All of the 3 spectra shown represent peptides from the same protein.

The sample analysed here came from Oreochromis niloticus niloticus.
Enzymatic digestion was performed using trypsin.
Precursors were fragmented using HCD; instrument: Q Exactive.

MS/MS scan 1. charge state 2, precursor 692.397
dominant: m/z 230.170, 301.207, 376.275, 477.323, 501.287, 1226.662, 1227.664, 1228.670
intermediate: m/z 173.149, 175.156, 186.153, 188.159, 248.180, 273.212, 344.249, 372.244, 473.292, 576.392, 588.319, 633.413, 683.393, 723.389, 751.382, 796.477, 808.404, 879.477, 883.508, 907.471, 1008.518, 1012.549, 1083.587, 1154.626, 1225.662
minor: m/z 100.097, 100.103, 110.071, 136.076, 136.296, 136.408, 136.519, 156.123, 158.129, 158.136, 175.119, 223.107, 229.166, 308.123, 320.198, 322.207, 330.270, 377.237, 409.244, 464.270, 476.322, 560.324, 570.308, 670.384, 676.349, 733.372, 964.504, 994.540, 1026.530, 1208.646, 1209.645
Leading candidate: [TMT6plex]-AAESYGVTK[TMT6plex]
Estimated probability: 99%
Close rivals: none
Peak identities:
136.08  Imm-Y
230.17  cleaved tag
273.21  a1+
301.21  b1+
308.12  int SYG
344.25  a2+
372.24  b2+
376.28  y1+
473.29  a3+
477.32  y2+
501.29  b3+
560.32  a4+
570.31  b4-H2O+
576.39  y3+
588.32  b4+
633.41  y4+
683.39  p-H2O++
723.39  a5+
733.37  b5-H2O+
751.38  b5+
796.48  y5+
808.40  b6+
879.48  a7+
883.51  y6+
907.47  b7+
994.54  y7-H2O+
1008.52  b8+
1012.55  y7+
1083.59  y8+

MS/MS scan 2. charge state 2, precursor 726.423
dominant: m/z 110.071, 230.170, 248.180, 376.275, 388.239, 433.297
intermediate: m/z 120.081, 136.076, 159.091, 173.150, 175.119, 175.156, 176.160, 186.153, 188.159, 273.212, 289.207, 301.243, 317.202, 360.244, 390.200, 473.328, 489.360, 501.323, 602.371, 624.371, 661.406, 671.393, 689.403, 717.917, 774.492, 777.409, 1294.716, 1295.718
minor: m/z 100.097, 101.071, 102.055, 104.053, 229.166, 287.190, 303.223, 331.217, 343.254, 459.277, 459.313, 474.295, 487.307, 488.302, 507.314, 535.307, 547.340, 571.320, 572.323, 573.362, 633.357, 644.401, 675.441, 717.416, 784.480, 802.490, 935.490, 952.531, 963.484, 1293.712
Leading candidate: [TMT6plex]-TGFQNWLK[TMT6plex]
Estimated probability: 99%
Close rivals: none
Peak identities:
101.07  Imm-Q
120.08  Imm-F
159.09  Imm-W
230.17  cleaved tag
303.22  a1+
331.22  b1+
360.24  a2+
376.28  y1+
388.24  b2+
459.28  y5++
489.36  y2+
507.31  a3+
535.31  b3+
675.44  y3+
717.42  p-H2O++
717.92  p-NH3++
777.41  b5+
935.49  a6+
963.48  b6+

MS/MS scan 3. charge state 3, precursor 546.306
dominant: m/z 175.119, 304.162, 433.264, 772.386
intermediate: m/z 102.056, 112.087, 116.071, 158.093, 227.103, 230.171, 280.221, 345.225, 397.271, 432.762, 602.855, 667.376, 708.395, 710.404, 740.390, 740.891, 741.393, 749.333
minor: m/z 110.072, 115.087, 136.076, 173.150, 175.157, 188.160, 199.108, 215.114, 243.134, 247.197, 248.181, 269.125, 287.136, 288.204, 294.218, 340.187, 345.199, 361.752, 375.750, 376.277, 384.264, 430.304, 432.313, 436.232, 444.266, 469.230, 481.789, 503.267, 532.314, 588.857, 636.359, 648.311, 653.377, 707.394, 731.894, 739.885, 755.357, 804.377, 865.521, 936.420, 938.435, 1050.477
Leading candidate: [TMT6plex]-K[TMT6plex]YDPELEER
Estimated probability: 99%
Close rivals: none
Peak identities:
102.06  Imm-E
112.09  Imm-R-NH3
136.08  Imm-Y
158.09  y1-NH3+
175.12  y1+
199.11  int PE-CO
227.10  int PE
230.17  cleaved tag
243.13  int EL
287.14  y2-NH3+
294.22  b1++
304.16  y2+
340.19  int PEL
375.75  b2++
433.26  b3++
469.23  int PELE
481.79  b4++
602.86  b6++
667.38  b7++
731.89  b8++
755.36  y6-NH3+
772.39  y6+
865.52  b3+
1050.48  y8+

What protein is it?
Transgelin (TAGLN, A0A669BAB9).

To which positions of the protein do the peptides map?
KYDPELEER (27-35), TGFQNWLK (56-63), AAESYGVTK (104-112).

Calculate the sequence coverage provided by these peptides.
13%, that is 26 of 207 residues.